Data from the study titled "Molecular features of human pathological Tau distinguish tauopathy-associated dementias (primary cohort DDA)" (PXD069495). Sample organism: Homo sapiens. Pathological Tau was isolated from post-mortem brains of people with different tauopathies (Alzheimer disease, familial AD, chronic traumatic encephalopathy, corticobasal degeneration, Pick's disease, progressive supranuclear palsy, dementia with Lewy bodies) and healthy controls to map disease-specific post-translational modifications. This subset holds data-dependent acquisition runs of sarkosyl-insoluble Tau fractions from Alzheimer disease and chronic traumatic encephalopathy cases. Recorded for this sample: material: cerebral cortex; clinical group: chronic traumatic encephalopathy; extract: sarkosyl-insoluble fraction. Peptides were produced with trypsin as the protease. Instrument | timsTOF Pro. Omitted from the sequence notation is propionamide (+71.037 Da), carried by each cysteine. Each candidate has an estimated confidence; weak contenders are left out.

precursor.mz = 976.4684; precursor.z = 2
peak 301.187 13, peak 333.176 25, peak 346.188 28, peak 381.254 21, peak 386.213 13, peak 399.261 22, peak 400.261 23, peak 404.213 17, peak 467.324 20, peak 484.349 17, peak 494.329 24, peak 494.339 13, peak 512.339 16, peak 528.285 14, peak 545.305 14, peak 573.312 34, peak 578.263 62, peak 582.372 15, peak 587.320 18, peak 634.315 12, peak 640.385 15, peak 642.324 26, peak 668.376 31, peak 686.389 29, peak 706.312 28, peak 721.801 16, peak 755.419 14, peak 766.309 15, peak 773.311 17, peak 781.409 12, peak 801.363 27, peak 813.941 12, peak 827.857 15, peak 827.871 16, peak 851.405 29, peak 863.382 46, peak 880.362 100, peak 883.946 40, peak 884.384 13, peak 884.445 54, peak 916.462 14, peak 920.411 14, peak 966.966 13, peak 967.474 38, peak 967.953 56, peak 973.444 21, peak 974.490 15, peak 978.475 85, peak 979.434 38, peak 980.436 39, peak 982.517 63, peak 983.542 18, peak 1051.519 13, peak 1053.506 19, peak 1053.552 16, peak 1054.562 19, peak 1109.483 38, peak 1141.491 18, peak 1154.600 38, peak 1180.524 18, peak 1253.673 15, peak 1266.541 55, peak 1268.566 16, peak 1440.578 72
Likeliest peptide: LLATLCSAEVCQCAEGK 99%
Modifications: only the fixed ones | Elemental formula: C80H138N22O28S3 | Monoisotopic mass: 1950.9213 Da | Matched intensity: 45% | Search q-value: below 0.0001 | Observed mass: 1950.922 Da | Order taken from the database: S7-E9, E15-K17
Fragment assignments: 333.176 [y3]; 404.213 [y4]; 578.263 [y5]; 706.312 [y6]; 880.362 [y7]; 979.434 [y8]; 1266.541 [y11]; 1440.578 [y12]; 827.871 [y14²⁺]; 863.382 [y15²⁺]; 399.261 [b4]; 512.339 [b5]; 686.389 [b6]; 381.254 [b4-H2O]; 494.329 [b5-H2O]; 668.376 [b6-H2O]; 755.419 [b7-H2O]; 1054.562 [b10-H2O]; 484.349 [a5]; 967.474 [precursor-H2O²⁺]; 967.953 [precursor-NH3²⁺]; 980.436 [y8 isotope]